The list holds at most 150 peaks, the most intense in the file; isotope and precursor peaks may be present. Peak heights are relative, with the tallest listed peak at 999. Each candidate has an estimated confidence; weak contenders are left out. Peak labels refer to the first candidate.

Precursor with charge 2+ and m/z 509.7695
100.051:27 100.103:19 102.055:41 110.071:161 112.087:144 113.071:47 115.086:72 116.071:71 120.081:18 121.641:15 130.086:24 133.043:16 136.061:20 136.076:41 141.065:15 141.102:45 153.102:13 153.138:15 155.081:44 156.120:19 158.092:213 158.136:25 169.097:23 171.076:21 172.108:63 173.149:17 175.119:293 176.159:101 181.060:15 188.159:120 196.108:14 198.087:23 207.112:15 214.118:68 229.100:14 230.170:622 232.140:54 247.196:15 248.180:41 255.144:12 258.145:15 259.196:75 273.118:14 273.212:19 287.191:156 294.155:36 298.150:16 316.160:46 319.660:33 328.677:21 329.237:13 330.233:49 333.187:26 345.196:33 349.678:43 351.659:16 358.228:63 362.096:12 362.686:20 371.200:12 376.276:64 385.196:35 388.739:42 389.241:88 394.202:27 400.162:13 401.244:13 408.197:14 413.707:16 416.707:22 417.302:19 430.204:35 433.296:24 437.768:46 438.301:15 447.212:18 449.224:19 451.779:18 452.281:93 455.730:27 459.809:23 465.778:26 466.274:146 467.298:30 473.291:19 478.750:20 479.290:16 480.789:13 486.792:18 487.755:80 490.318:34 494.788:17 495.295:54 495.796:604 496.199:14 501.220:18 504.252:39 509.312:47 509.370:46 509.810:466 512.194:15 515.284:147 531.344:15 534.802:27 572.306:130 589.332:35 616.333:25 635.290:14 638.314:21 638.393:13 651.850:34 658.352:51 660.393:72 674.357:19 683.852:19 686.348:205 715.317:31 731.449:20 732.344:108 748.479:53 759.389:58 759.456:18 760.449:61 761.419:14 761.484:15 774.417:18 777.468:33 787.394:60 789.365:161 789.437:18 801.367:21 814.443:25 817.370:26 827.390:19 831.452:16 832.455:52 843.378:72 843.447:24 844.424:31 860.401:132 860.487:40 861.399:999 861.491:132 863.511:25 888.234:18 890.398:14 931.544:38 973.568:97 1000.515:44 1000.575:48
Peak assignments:
* 230.17 = whole tag
* 175.12 = y1
* 158.09 = y1-17
* 686.35 = b5
* 287.19 = b1
* 515.28 = b3
* 112.09 = Imm-R-17
* 572.31 = b4
* 732.34 = y7
* 259.20 = a1
* 787.39 = b6
* 232.14 = y2
* 658.35 = a5
* 316.16 = y3-17
* 504.25 = y5
* 430.20 = y4-17
* 844.42 = b7
* 715.32 = y7-17
* 333.19 = y3
* 827.39 = b7-17
* 635.29 = y6
* 273.12 = int GNT
* 400.16 = int PMGN
Best candidate: (tmt)-GPMGNTGR [98%]
Modifications: a TMT 6/10/11-plex tag on the N-terminus
Calculated monoisotopic mass: 1017.5229 Da
Intensity explained: 28%
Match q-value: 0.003
Residues whose order the peaks leave open: none

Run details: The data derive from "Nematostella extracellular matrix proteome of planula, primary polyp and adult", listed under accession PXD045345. Taxonomy: Nematostella vectensis. Conditions of this sample: material: decellularized mesoglea (extracellular matrix). Proteolytic enzyme: trypsin. MS used: Q Exactive.